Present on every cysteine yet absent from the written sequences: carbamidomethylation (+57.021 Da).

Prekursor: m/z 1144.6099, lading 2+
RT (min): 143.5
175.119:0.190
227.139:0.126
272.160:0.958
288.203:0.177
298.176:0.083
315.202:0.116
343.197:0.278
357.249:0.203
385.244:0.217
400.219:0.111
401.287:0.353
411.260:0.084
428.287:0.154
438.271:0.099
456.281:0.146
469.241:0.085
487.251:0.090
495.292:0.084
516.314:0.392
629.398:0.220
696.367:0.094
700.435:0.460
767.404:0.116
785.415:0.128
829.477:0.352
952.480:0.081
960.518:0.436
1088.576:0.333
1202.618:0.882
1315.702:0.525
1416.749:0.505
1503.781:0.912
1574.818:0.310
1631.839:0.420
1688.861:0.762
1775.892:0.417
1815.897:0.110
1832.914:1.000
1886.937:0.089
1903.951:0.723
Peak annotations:
175.119 y1
288.203 y2
401.287 y3
516.314 y4
629.398 y5
700.435 y6
829.477 y7
960.518 y8
1088.576 y9
1202.618 y10
1315.702 y11
1416.749 y12
1503.781 y13
1574.818 y14
1631.839 y15
1688.861 y16
1775.892 y17
1832.914 y18
1903.951 y19
952.480 y19++
272.160 b3
385.244 b4
456.281 b5
785.415 b10
1815.897 y18-NH3
1886.937 y19-NH3
438.271 b5-H2O
495.292 b6-H2O
696.367 b9-H2O
767.404 b10-H2O
357.249 a4
428.287 a5
What it could be: {"TGLIAGSGGASTLNQMEALDILR": "probable"}
PTMs: none
Theoretical neutral mass: 2287.1842 Da
Bonds covered: 20 of 22
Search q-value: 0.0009
Order not fixed by the main ion series: T1-L3

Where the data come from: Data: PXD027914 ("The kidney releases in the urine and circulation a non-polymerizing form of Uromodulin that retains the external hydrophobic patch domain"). Conditions of this sample: organism: Homo sapiens; method: Orbitrap Fusion Lumos, trypsin digest, EThcD. Protease for the digest: trypsin. Fragmentation technique: HCD.